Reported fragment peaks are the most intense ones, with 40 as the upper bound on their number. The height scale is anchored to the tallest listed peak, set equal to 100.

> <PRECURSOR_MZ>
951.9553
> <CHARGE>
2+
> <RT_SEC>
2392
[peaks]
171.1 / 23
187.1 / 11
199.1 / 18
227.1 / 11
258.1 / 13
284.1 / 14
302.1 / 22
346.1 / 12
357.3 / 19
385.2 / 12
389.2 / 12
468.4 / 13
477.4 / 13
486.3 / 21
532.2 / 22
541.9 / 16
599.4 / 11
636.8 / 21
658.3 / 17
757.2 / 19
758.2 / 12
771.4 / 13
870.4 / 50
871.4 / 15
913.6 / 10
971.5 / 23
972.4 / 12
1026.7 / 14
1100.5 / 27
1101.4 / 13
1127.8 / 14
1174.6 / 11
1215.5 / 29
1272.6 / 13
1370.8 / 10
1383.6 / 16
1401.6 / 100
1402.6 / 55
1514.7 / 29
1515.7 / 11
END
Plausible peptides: {"VPAAN(+0.98)GMDITEDGEIIGLS": 0.75, "something unlisted": 0.25}
Explained peaks: 389.2 -> y4 | 757.2 -> b8 | 870.4 -> b9 | 971.5 -> b10 | 1100.5 -> b11 | 1215.5 -> b12 | 1272.6 -> b13 | 1401.6 -> b14 | 1514.7 -> b15 | 1383.6 -> b14-H2O | 758.2 -> b8 iso1 | 871.4 -> b9 iso1 | 972.4 -> b10 iso1 | 1101.4 -> b11 iso1 | 1402.6 -> b14 iso1 | 1515.7 -> b15 iso1

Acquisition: Sample details: organism: enrichment culture (Acetobacterium wieringae and Comamonas sp.); material: cells; medium: H2/bicarbonate minimal medium; treatment: isoprene; time: 10 days. The protein sample was treated with trypsin for digestion. These are HCD spectra acquired on Orbitrap Fusion Lumos. Fragment m/z values are accurate only to about 0.5.